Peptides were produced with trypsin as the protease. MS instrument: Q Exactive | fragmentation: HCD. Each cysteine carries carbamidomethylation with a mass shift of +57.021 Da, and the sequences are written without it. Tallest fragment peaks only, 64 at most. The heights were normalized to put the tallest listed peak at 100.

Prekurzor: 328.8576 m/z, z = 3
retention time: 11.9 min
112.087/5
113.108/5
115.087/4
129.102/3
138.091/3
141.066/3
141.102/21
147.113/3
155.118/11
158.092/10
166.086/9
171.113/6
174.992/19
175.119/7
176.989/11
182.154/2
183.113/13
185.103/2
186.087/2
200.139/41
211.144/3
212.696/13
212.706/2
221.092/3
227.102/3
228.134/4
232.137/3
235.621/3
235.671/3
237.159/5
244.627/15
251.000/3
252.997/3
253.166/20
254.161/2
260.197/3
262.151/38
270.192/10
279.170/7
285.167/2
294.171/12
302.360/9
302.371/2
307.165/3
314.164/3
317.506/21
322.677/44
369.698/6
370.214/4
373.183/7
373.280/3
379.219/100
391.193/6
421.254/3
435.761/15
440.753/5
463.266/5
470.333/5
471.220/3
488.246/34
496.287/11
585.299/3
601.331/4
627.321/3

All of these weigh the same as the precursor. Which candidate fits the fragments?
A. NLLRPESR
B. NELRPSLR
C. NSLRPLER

Choose A, NLLRPESR.

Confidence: 99%
Labelled peaks: immonium R-NH3 = 112.087 | y1-NH3 = 158.092 | y1 = 175.119 | a2 = 200.139 | int(PE) = 227.102 | b2 = 228.134 | y4-H2O(2+) = 235.621 | y4(2+) = 244.627 | int(RP) = 254.161 | y2 = 262.151 | int(LR) = 270.192 | y5-NH3(2+) = 314.164 | y5(2+) = 322.677 | y6-H2O(2+) = 370.214 | y3-H2O = 373.183 | y6(2+) = 379.219 | y3 = 391.193 | y7(2+) = 435.761 | y4-NH3 = 471.220 | y4 = 488.246 | int(LRPE) = 496.287 | y5-NH3 = 627.321